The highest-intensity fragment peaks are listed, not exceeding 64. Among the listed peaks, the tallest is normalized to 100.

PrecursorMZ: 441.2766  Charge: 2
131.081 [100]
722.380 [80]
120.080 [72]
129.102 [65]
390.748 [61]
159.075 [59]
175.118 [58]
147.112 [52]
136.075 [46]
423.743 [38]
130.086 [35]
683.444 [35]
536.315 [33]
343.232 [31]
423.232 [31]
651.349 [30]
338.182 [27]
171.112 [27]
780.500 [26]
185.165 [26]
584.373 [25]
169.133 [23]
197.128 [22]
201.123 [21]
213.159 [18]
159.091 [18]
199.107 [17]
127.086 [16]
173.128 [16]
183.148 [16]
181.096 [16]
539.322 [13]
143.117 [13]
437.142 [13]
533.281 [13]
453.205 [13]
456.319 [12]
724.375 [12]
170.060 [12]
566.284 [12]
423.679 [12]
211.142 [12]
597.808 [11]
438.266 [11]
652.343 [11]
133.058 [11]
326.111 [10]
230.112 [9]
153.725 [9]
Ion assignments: y1 +K at 147.112 | y3 +PV at 343.232 | y4 +L at 456.319 | y5 +Q at 584.373 | y6 +V at 683.444 | y7 +P at 780.500 | y7(2+) at 390.748 | b2 +TP at 199.107 | b5 +VQL at 539.322 | y1-18 at 129.102 | y1-17 at 130.086 | b2-18 at 181.096 | a2 at 171.112 | internal PVQL at 438.266
Putative peptide: TPVQLPVK, probability 0.99
Modified residues: none
Molecular formula: C41H72N10O11
Share of listed intensity explained: 32%
Backbone bonds with an ion: 6 of 7
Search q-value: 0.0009
Protein match: Mab-21 domain-containing protein (C17H12.2, O45086)
Location: 481-488
Precursor neutral mass: 880.539 Da
Residues the ladder does not order: P6-V7

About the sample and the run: Organism: Caenorhabditis elegans. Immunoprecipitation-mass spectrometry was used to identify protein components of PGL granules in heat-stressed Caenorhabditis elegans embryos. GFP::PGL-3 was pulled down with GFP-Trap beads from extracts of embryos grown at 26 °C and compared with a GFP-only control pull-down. Conditions of this sample: material: embryos; treatment: heat stress (26 °C); extract: GFP-Trap immunoprecipitation. Proteolysis: trypsin. Acquisition details: instrument Orbitrap Exploris 480, fragmentation HCD.